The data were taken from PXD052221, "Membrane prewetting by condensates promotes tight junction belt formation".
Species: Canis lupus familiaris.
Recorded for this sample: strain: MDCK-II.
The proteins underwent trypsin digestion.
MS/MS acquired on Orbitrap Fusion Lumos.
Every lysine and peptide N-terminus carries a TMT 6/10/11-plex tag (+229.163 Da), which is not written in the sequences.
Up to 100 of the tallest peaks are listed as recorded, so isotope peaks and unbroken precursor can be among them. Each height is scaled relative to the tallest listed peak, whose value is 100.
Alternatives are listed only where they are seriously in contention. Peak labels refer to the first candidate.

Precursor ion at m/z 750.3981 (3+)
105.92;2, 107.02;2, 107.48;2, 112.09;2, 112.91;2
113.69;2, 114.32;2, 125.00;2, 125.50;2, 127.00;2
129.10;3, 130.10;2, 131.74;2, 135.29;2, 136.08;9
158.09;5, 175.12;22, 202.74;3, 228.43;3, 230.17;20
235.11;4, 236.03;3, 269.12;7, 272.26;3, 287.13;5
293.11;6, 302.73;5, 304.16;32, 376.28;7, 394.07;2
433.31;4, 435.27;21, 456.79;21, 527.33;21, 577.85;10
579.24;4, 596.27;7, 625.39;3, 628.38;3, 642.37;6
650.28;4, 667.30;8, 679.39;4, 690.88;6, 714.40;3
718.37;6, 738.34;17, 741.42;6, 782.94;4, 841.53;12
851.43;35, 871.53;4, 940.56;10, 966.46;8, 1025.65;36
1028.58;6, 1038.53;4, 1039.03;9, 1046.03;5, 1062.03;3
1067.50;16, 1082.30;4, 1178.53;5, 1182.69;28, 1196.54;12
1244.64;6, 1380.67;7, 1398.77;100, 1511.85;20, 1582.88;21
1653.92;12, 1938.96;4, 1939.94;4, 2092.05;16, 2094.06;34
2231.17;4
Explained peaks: {"175.12": "y1", "304.16": "y2", "596.27": "y4", "667.30": "y5", "738.34": "y6", "851.43": "y7", "966.46": "y8", "1067.50": "y9", "1196.54": "y10", "1380.67": "y12", "435.27": "b3(2+)", "940.56": "b4", "527.33": "b5(2+)", "1182.69": "b6", "642.37": "b7(2+)", "1398.77": "b8", "1511.85": "b9", "1582.88": "b10", "1653.92": "b11", "158.09": "y1-17", "287.13": "y2-17", "579.24": "y4-17", "650.28": "y5-17", "1178.53": "y10-18", "690.88": "b8-18(2+)", "782.94": "b10-18(2+)", "841.53": "a3", "235.11": "internal AY", "293.11": "internal YE", "112.09": "imm(R-17)", "136.08": "imm(Y)", "230.17": "cleaved tag"}
Leading candidate: KH(+15.99)EAIETDIAAYEER (confidence 75%)
Observed mass: 2248.172 Da